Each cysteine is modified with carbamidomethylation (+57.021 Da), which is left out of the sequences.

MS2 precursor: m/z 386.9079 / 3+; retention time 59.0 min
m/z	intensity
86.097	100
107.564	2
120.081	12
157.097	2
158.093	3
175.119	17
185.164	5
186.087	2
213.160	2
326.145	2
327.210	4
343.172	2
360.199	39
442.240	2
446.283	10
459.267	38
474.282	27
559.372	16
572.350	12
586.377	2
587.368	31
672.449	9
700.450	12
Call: RGLFLLVGQR
Certainty: very high
Next best: n/a
Molecular formula: C53H91N17O12
Neutral mass: 1157.702 Da
Residues the ladder does not order: R1-L3, G8-Q9
Fragment matches:
86.097	100	imm L/I
107.564	2	none
120.081	12	imm F
157.097	2	internal-VG
158.093	3	y1-NH3
175.119	17	y1
185.164	5	internal-LV-CO
186.087	2	internal-GQ
213.160	2	internal-LV
326.145	2	none
327.210	4	b3
343.172	2	y3-NH3
360.199	39	y3
442.240	2	y4-NH3
446.283	10	none
459.267	38	y4
474.282	27	b4
559.372	16	a5
572.350	12	y5
586.377	2	none
587.368	31	b5
672.449	9	none
700.450	12	b6

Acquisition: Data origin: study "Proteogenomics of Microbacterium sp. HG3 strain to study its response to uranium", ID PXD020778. Organism of origin: Microbacterium sp. Sample conditions: strain: HG3. The digest was prepared with trypsin. For these measurements the instrument was Q Exactive HF.